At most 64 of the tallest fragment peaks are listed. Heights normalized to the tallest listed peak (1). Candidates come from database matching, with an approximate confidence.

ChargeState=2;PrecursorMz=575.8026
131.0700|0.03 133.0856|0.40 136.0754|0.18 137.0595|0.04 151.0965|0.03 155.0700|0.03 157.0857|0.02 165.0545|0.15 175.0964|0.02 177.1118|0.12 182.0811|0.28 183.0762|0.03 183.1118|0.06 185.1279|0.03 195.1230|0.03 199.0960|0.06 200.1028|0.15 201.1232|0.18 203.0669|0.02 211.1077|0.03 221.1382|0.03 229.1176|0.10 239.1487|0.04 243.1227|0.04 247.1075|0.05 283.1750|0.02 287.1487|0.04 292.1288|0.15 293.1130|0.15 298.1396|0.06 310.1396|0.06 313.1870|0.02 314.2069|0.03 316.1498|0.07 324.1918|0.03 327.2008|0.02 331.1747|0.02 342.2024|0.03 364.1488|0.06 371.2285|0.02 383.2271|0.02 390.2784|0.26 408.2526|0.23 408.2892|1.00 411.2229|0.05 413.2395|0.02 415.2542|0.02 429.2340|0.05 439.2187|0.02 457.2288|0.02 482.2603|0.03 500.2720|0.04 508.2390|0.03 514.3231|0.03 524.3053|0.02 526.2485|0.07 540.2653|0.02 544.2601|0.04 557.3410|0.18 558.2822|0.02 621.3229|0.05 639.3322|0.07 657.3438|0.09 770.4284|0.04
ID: EVLDSLLAQY
ID confidence: very high, 99%
Modifications: none
Calculated mass: 1149.5918 Da
Precursor error: -1.0 ppm
Share of listed intensity explained: 34%
Bond coverage: 8 of 9
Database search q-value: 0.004
Source protein: Insulin-like growth factor 2 mRNA-binding protein 1 (IGF2BP1, Q9NZI8)
Position in protein: 95-104
Species: Homo sapiens
Order taken from the database: E1-V2
Labelled peaks:
131.0700|0.03[n/a] 133.0856|0.40[n/a] 136.0754|0.18[immonium Y] 137.0595|0.04[n/a] 151.0965|0.03[n/a] 155.0700|0.03[n/a] 157.0857|0.02[n/a] 165.0545|0.15[n/a] 175.0964|0.02[n/a] 177.1118|0.12[n/a] 182.0811|0.28[y(1)] 183.0762|0.03[n/a] 183.1118|0.06[n/a] 185.1279|0.03[n/a] 195.1230|0.03[n/a] 199.0960|0.06[n/a] 200.1028|0.15[n/a] 201.1232|0.18[a(2)] 203.0669|0.02[n/a] 211.1077|0.03[b(2)-H2O] 221.1382|0.03[n/a] 229.1176|0.10[b(2)] 239.1487|0.04[n/a] 243.1227|0.04[n/a] 247.1075|0.05[n/a] 283.1750|0.02[n/a] 287.1487|0.04[n/a] 292.1288|0.15[y(2)-H2O] 293.1130|0.15[y(2)-NH3] 298.1396|0.06[int(LDS-H2O)] 310.1396|0.06[y(2)] 313.1870|0.02[int(LAQ)] 314.2069|0.03[a(3)] 316.1498|0.07[int(LDS)] 324.1918|0.03[b(3)-H2O] 327.2008|0.02[n/a] 331.1747|0.02[n/a] 342.2024|0.03[b(3)] 364.1488|0.06[y(3)-NH3] 371.2285|0.02[n/a] 383.2271|0.02[n/a] 390.2784|0.26[n/a] 408.2526|0.23[n/a] 408.2892|1.00[n/a] 411.2229|0.05[n/a] 413.2395|0.02[n/a] 415.2542|0.02[n/a] 429.2340|0.05[a(4)] 439.2187|0.02[b(4)-H2O] 457.2288|0.02[b(4)] 482.2603|0.03[n/a] 500.2720|0.04[n/a] 508.2390|0.03[n/a] 514.3231|0.03[n/a] 524.3053|0.02[n/a] 526.2485|0.07[b(5)-H2O] 540.2653|0.02[n/a] 544.2601|0.04[b(5)] 557.3410|0.18[n/a] 558.2822|0.02[n/a] 621.3229|0.05[n/a] 639.3322|0.07[b(6)-H2O] 657.3438|0.09[b(6)] 770.4284|0.04[b(7)]

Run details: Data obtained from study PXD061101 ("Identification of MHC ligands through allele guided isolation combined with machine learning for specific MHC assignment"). The sample comes from Homo sapiens. Protease: none. The spectra come from Q Exactive, and fragmentation was by HCD.